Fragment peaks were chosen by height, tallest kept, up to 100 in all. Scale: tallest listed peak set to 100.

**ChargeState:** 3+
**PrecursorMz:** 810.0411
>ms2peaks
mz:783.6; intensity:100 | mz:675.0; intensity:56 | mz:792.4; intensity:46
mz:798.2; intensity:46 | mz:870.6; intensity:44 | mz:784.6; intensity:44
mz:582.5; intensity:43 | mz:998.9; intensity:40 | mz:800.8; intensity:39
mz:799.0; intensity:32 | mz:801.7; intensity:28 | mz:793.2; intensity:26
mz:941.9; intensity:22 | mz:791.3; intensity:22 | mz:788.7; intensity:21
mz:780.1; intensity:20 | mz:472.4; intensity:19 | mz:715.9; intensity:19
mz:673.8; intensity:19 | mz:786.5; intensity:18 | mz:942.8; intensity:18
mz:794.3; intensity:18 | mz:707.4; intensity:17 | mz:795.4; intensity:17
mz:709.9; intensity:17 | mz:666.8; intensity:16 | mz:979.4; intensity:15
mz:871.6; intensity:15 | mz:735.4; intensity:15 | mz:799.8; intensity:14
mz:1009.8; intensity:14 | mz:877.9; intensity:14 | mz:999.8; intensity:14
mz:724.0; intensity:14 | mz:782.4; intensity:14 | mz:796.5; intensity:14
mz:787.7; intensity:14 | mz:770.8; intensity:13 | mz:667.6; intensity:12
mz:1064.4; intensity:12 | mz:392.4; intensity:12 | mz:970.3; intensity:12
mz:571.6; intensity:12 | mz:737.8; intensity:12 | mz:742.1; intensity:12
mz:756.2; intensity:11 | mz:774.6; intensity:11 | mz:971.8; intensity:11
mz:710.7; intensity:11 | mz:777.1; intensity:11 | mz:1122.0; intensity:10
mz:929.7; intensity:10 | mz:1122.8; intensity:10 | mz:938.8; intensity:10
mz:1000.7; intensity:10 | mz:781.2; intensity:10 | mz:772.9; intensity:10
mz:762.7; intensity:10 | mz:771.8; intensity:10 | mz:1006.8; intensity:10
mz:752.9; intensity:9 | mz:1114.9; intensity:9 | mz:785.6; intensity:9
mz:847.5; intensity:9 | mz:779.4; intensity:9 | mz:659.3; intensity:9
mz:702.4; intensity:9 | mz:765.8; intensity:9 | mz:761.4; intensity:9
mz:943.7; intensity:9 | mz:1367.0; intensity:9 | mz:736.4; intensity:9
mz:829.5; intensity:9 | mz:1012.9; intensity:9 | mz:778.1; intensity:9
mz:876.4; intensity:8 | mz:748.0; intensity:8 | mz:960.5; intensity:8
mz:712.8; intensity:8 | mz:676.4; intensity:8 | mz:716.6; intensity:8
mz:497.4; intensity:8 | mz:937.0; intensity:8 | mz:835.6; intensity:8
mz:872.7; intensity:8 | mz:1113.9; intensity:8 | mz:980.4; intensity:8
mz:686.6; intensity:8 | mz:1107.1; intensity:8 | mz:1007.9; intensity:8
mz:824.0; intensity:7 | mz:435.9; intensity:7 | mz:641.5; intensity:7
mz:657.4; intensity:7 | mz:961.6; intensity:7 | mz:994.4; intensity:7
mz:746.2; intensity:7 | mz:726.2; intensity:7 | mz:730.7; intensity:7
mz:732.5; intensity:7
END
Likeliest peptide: EGDDEEGDLKQDVGASPDVPISR (confidence 99%)
Modifications: none
Elemental formula: C99H158N28O43
Monoisotopic mass: 2427.1038 Da
Error: -0.9 ppm
Explained intensity: 28%
Cleavages seen: 12 of 22
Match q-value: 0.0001
Species: Selaginella moellendorffii
Identified fragments: {"435.9": "y(8)++", "472.4": "y(4)", "571.6": "y(5)", "686.6": "y(6)", "715.9": "b(13)++", "726.2": "y(14)-H2O++", "732.5": "b(7)", "780.1": "b(15)++", "783.6": "y(7)", "784.6": "y(7) M+1", "847.5": "b(8)", "870.6": "y(8)", "871.6": "y(8) M+1", "877.9": "y(17)++", "929.7": "b(18)++", "960.5": "b(9)", "979.4": "b(19)++", "998.9": "y(10)", "999.8": "y(10) M+1", "1006.8": "y(19)++", "1064.4": "y(20)++"}

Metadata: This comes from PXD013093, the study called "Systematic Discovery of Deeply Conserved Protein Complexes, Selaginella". This sample is of Selaginella moellendorffii origin. Recorded for this sample: run type: fraction series; material: green tissue; extract: native protein extract, size exclusion chromatography; fraction: SEC fraction 20. Digestion protease: trypsin. The instrument used was Orbitrap Fusion Lumos. Low-resolution MS/MS; allow 0.5 m/z on fragment masses.